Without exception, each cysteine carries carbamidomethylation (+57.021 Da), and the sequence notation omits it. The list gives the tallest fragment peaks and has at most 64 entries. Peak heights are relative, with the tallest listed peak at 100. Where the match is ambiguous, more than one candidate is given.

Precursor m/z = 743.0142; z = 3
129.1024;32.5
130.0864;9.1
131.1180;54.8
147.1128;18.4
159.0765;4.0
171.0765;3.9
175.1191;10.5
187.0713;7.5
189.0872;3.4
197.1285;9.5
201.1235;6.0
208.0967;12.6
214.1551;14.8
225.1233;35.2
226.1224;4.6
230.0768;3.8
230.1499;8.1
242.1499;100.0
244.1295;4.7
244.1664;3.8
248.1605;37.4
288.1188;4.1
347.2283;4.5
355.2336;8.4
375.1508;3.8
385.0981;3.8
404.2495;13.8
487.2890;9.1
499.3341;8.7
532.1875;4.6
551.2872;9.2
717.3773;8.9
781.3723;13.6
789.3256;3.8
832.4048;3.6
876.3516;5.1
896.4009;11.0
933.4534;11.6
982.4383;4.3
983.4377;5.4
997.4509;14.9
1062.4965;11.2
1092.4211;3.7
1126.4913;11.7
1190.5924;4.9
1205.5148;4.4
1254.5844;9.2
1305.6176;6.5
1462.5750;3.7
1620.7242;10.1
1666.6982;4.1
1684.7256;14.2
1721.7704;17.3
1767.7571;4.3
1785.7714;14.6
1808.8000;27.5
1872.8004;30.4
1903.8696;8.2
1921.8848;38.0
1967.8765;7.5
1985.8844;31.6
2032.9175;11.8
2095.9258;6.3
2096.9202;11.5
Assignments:
- y1 +K, 147.1128
- y2 +T, 248.1605
- y3 +V, 347.2283
- y4 +G, 404.2495
- y5 +M[Oxidation], 551.2872
- y7 +TE, 781.3723
- y8 +D, 896.4009
- y9 +T, 997.4509
- y10 +E, 1126.4913
- y11 +K, 1254.5844
- y15, 1684.7256
- y16 +T, 1785.7714
- y17 +S, 1872.8004
- y18 +L, 1985.8844
- b2 +IQ, 242.1499
- b3 +L, 355.2336
- y1-H2O, 129.1024
- y1-NH3, 130.0864
- y2-H2O, 230.1499
- y5-CH4SO, 487.2890
- y7-CH4SO, 717.3773
- y8-CH4SO, 832.4048
- y9-CH4SO, 933.4534
- y10-CH4SO, 1062.4965
- y11-CH4SO, 1190.5924
- y12-CH4SO, 1305.6176
- y15-CH4SO, 1620.7242
- y15-H2O, 1666.6982
- y16-CH4SO, 1721.7704
- y16-H2O, 1767.7571
- y17-CH4SO, 1808.8000
- y18-CH4SO, 1921.8848
- y18-H2O, 1967.8765
- y19-H2O, 2095.9258
- y19-NH3, 2096.9202
- b2-NH3, 225.1233
- a2, 214.1551
- int TG, 159.0765
- int ST-H2O, 171.0765
- int GE, 187.0713
- int ST, 189.0872
- int LS, 201.1235
- int DK, 244.1295
- int TGE, 288.1188
- int STGE, 375.1508
Matches: {"IQLSTGEEDKETDTEM[Oxidation]GVTK": "99%"}
Modifications: oxidation on M16
Elemental formula: C90H151N23O40S
Theoretical neutral mass: 2226.0209 Da
Intensity explained: 80%
Neutral mass: 2226.021 Da
Order taken from the database: I1-Q2, G6-D9, T14-E15

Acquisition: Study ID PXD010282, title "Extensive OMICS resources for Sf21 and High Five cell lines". Species listed for the study: Spodoptera frugiperda and Trichoplusia ni. The sample: strain: Sf21; material: cells; extract: tryptic peptides, high pH reversed-phase prefractionated; method: MaxQuant Andromeda peak list, HCD FTMS. Digestion: trypsin. Note that fragments of known charge are reported as if singly charged.